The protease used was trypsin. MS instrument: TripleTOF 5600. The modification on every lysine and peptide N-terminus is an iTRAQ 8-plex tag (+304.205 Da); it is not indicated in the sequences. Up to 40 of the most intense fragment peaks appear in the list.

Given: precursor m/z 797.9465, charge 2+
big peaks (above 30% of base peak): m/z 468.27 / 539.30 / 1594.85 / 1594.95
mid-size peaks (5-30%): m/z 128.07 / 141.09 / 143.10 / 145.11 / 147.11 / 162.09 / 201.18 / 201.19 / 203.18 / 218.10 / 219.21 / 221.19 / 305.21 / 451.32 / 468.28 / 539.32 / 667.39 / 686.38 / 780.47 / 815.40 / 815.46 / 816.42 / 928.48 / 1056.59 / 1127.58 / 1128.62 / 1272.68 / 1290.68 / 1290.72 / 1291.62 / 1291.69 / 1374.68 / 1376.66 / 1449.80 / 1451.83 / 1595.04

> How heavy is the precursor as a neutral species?
1593.878 Da. Working: subtract the proton mass 1.00728 from the m/z, then multiply by 2.

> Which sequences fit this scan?
  YAFELSEK	secure, 99%

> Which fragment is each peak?
305.21 -> tag ion, 451.32 -> y1, 468.28 -> b1, 539.32 -> b2, 667.39 -> y3, 686.38 -> b3, 780.47 -> y4, 815.40 -> b4, 928.48 -> b5, 1056.59 -> y6, 1127.58 -> y7

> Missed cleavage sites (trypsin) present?
Missed sites: 0.

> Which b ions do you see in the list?
b1, b2, b3, b4 and b5.

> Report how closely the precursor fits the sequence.
Compared with the calculated m/z (797.9505), the error amounts to -5.0 ppm.

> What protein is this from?
Indolepyruvate oxidoreductase subunit IorA (TEU_00505, A0A097QR43), residues 159 to 166.